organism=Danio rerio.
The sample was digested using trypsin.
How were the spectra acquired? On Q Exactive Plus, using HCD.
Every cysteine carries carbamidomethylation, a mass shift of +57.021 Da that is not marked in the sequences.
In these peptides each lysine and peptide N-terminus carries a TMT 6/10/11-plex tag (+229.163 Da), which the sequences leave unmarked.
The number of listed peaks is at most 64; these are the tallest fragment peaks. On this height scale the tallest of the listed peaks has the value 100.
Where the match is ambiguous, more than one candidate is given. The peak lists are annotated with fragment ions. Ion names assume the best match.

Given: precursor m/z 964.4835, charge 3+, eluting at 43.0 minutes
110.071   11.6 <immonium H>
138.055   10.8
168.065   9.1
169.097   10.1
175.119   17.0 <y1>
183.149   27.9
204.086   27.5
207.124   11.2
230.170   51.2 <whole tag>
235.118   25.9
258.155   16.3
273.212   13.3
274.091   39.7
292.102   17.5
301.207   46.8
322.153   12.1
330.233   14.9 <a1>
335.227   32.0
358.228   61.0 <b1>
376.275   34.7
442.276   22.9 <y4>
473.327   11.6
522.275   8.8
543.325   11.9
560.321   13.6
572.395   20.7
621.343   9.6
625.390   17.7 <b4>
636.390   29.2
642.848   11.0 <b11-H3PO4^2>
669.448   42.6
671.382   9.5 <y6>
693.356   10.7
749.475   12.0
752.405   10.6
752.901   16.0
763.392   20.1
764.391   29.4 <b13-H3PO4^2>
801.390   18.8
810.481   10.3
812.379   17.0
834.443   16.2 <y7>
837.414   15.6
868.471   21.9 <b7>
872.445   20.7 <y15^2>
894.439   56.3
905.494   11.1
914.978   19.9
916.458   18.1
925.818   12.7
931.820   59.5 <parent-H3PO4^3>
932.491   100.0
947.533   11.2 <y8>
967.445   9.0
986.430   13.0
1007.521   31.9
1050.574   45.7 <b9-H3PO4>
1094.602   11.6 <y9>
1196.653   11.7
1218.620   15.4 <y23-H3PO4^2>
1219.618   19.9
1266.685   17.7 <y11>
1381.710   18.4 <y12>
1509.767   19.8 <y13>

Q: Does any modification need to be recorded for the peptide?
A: The answer is yes: phosphorylation on T9.

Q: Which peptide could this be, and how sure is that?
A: QPGIGGEVT[Phospho]PHQDATFLYTQPLGR
Confidence in the match: 98%

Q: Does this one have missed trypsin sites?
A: Count: 0.